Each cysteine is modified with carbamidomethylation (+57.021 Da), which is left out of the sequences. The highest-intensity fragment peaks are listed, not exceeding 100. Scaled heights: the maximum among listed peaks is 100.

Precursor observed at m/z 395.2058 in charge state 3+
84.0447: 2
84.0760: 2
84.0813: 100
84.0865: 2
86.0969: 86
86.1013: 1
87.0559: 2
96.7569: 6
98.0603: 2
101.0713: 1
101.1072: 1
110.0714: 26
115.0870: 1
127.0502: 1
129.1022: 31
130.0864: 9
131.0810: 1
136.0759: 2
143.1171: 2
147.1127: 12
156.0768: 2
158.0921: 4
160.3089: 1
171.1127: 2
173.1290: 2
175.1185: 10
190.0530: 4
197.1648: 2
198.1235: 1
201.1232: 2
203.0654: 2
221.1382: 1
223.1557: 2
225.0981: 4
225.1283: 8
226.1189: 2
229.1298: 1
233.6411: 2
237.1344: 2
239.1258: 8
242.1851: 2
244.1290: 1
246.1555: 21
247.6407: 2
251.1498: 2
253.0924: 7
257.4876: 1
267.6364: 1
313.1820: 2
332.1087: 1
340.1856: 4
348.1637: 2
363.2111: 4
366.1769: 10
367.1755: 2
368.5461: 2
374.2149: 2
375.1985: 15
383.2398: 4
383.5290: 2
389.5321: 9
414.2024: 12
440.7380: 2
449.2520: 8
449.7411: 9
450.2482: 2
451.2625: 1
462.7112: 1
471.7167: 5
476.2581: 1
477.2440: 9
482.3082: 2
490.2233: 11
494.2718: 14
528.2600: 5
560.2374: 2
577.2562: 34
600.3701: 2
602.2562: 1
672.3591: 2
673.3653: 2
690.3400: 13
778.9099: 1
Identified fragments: 84.0447 [E-H2O immonium], 84.0813 [K-NH3 immonium], 86.0969 [L/I immonium], 101.1072 [a1+], 110.0714 [H immonium], 158.0921 [y1-NH3+], 173.1290 [internal-LS-CO], 175.1185 [y1+], 201.1232 [internal-LS], 203.0654 [internal-SD], 223.1557 [internal-HL-CO], 225.0981 [internal-DH-CO], 229.1298 [y2-NH3+], 239.1258 [b4-NH3++], 242.1851 [b2+], 246.1555 [y2+], 247.6407 [b4++], 251.1498 [internal-HL], 253.0924 [internal-DH], 332.1087 [internal-SDE], 340.1856 [b3-NH3+], 366.1769 [internal-LDH], 375.1985 [y3+], 389.5321 [precursor-NH3+++], 414.2024 [y7++], 462.7112 [y8-H2O++], 471.7167 [y8++], 476.2581 [b4-H2O+], 477.2440 [b4-NH3+], 490.2233 [y4+], 494.2718 [b4+], 528.2600 [y9++], 577.2562 [y5+], 690.3400 [y6+]
Assignment: KLDHLSDEAR, probability 0.99
Modified residues: none | Theoretical neutral mass: 1182.5993 Da | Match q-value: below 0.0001 | Source protein: Uncharacterized protein (TRIADDRAFT_63996, B3RYX3) | Location: 313-322 | Residues the ladder does not order: none

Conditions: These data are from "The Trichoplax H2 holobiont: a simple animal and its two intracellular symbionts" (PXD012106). Species: Trichoplax sp. H2. Recorded for this sample: material: whole animals. The sample was digested using trypsin. The mass spectrometer used was Q Exactive, with HCD as the fragmentation method.